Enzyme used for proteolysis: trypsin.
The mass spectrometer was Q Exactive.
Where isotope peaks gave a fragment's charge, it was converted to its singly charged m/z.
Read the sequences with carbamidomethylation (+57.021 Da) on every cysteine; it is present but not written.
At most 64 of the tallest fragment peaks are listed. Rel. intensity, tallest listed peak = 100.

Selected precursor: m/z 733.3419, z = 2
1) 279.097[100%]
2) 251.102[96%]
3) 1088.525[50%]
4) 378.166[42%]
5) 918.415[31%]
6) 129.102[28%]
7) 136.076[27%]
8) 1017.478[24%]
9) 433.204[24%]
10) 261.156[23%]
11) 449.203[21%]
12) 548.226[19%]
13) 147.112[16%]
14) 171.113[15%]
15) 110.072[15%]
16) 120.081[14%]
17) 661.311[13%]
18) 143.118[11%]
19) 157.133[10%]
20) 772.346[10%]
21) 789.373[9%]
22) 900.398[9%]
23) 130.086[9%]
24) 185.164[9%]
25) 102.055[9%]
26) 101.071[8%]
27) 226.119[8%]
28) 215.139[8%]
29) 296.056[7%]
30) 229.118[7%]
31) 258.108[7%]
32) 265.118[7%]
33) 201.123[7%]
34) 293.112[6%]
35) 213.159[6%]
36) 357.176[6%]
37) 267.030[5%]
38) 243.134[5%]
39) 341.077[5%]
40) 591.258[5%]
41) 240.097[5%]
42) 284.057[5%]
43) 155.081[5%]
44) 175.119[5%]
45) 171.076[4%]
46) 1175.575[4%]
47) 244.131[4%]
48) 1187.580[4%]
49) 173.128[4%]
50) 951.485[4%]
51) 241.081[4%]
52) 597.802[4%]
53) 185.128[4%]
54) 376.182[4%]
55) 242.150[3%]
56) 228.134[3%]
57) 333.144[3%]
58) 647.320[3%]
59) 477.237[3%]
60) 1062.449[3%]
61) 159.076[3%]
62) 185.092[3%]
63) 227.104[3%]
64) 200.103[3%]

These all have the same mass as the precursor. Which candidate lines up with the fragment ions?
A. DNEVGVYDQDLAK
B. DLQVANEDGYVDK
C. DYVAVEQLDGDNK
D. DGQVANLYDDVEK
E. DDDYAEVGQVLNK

Answer: C
b and y ions with a match: 2 for A, 3 for B, 14 for C, 2 for D and 2 for E.

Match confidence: confident
Ion assignments:
- b2, 279.097
- a2, 251.102
- y10, 1088.525
- b3, 378.166
- y8, 918.415
- y1-H2O, 129.102
- imm(Y), 136.076
- y9, 1017.478
- y4, 433.204
- y2, 261.156
- b4, 449.203
- y5, 548.226
- y1, 147.112
- internal VA, 171.113
- y6, 661.311
- internal VA-CO, 143.118
- y7-NH3, 772.346
- y7, 789.373
- y8-H2O, 900.398
- y1-NH3, 130.086
- imm(E), 102.055
- imm(Q), 101.071
- internal VE, 229.118
- internal EQ, 258.108
- internal VE-CO, 201.123
- internal VEQ, 357.176
- internal EQ-H2O, 240.097
- y2-NH3, 244.131
- y11, 1187.580
- y3, 376.182
- internal QL, 242.150